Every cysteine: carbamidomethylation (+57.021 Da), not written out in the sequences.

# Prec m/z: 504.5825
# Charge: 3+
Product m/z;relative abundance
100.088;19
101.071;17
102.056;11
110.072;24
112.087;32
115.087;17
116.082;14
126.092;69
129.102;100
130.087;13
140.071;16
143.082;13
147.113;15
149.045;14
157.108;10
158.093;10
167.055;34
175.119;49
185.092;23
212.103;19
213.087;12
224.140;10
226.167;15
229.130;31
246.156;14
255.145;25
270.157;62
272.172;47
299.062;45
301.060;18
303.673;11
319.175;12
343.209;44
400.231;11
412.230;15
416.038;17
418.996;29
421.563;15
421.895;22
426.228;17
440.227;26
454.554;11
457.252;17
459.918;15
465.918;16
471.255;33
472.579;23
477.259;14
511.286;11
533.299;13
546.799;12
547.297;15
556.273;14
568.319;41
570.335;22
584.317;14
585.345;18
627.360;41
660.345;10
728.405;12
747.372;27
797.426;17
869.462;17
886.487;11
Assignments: none
Candidate: no confident match
Precursor neutral mass: 1510.726 Da

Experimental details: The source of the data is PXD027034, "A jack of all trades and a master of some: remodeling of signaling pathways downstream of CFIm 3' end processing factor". The sample was prepared from Homo sapiens. Sample conditions: material: cultured cells (cell line). The mass spectrometer was Q Exactive HF.